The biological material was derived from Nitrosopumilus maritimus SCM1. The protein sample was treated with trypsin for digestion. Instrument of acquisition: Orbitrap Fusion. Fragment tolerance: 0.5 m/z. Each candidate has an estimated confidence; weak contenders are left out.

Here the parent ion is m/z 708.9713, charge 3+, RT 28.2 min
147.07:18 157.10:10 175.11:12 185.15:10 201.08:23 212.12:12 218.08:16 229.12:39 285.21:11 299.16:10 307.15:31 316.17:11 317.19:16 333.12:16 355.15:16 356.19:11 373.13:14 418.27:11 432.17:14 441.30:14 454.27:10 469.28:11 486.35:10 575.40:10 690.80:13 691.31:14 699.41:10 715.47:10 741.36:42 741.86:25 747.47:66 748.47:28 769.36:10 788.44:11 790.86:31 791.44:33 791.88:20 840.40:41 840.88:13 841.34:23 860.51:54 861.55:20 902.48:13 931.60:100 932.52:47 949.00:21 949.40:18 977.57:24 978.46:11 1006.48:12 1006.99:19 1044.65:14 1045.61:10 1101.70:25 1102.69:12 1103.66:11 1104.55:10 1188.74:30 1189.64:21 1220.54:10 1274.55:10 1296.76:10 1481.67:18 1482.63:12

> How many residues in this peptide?
The peptide has 18 residues.

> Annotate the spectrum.
y1+ (147.07) | y2+ (307.15) | y4++ (285.21) | y6+ (769.36) | y7+ (840.40) | y8+ (977.57) | y10+ (1220.54) | y11++ (690.80) | y12+ (1481.67) | y12++ (741.36) | y13++ (790.86) | y16++ (949.00) | y17++ (1006.48) | b2+ (229.12) | a2+ (201.08) | y8+ isotope (978.46) | y12+ isotope (1482.63)

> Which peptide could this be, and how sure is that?
LDGC(+57.02)VVTC(+57.02)GWHAAEFDC(+57.02)K (very strong)